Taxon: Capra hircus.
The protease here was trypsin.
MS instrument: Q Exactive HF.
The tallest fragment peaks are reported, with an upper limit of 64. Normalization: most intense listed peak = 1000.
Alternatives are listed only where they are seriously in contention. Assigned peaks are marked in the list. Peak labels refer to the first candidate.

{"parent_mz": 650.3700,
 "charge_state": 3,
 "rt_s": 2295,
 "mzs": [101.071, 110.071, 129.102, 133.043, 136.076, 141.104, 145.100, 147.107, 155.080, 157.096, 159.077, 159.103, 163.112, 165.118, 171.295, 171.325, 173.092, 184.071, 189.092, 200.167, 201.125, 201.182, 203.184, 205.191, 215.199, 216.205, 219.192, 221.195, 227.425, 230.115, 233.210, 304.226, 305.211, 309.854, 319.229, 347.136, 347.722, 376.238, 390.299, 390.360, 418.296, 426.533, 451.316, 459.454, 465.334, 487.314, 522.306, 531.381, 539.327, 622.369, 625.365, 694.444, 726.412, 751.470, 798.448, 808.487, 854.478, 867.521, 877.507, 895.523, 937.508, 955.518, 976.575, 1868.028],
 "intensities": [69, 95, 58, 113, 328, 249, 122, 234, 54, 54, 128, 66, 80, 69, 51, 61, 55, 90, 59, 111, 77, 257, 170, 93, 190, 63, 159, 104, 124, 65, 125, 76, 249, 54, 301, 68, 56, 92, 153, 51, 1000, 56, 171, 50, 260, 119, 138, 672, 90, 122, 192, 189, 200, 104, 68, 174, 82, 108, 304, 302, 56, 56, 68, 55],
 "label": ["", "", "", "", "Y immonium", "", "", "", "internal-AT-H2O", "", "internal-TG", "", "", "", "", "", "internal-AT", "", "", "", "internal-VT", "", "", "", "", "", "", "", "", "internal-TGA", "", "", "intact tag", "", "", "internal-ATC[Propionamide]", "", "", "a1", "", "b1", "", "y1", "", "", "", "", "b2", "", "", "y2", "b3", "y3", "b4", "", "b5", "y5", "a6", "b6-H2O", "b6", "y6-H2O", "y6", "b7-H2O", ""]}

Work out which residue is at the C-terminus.
K = lysine.

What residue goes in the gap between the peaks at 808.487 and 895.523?
Taking the difference yields 87.036, in agreement with serine (S), residue mass 87.032.

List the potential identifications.
[iTRAQ8plex]-IIYGGSVTGATC[Propionamide]K[iTRAQ8plex] - strong

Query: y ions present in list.
y1, y2, y3, y5 and y6.

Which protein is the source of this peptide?
Triosephosphate isomerase (TPI1, A0A452ET55), residues 253 to 265.

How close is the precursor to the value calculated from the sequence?
Calc. m/z 650.3710, error -1.6 ppm.